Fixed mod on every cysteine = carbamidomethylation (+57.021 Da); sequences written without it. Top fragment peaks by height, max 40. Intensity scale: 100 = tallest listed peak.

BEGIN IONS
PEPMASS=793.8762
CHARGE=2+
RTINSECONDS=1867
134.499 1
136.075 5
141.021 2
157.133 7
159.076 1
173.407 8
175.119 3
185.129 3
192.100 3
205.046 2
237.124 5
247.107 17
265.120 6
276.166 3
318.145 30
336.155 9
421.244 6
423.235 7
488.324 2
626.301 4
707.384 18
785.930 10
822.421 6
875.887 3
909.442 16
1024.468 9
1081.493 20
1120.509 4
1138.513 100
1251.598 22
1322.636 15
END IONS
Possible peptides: {"YTAIGGDSDGNIFTR": "99%"}
Theoretical neutral mass: 1585.7372 Da
Matched intensity: 87%
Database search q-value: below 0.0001
Protein match: Putative sugar kinase YdjH (ydjH, A0A0D8FYT1)
Protein positions: 79-93
Measured neutral mass: 1585.738 Da
Specificity: one end was not made by the enzyme
Residues whose order the peaks leave open: Y1-T2, S8-D9, G10-I12
What each peak is: 136.075 imm. Y, 157.133 internal AI-CO, 175.119 y1, 185.129 internal AI, 237.124 a2, 247.107 b2-H2O, 265.120 b2, 276.166 y2, 318.145 b3-H2O, 336.155 b3, 423.235 y3, 626.301 y12²⁺, 707.384 y6, 909.442 y8, 1024.468 y9, 1081.493 y10, 1120.509 y11-H2O, 1138.513 y11, 1251.598 y12, 1322.636 y13

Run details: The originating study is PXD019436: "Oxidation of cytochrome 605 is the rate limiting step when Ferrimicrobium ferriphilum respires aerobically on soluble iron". Sample species: Ferrimicrobium acidiphilum DSM 19497. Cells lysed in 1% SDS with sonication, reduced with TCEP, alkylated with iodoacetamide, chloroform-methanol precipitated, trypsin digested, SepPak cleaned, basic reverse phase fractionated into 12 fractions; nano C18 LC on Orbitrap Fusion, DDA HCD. Experimental condition: strain: DSM 19497; material: cells. Cleavage enzyme: trypsin. The mass spectrometer used was Orbitrap Fusion, with HCD as the fragmentation method.